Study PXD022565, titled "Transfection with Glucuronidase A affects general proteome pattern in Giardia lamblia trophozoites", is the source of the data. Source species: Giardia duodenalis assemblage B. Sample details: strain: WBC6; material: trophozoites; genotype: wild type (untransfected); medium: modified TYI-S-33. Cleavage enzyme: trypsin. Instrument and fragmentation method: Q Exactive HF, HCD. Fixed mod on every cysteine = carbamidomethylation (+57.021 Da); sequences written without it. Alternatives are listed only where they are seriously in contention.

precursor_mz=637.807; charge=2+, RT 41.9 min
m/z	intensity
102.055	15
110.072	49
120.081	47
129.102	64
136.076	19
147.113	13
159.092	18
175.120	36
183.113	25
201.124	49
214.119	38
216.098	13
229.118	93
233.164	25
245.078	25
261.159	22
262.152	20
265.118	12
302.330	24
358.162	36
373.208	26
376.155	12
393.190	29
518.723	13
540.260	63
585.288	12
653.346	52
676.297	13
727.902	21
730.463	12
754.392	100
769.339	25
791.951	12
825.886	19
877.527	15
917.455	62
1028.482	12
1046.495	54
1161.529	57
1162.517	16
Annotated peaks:
y1 +R 175.120
y2 +S 262.152
y3 +M 393.190
y4 +F 540.260
y5 +L 653.346
y6 +T 754.392
y7 +Y 917.455
y8 +E 1046.495
y9 +D 1161.529
b2 +ID 229.118
b3 +E 358.162
y8-H2O 1028.482
a2 201.124
int LF-CO 233.164
int DE 245.078
int LF 261.159
int YT 265.118
immonium E 102.055
immonium F 120.081
immonium Y 136.076
Interpretation: IDEYTLFMSR (99%)
Theoretical neutral mass: 1273.6013 Da
Explained intensity: 65%
Precursor neutral mass: 1273.599 Da
Residues the ladder does not order: none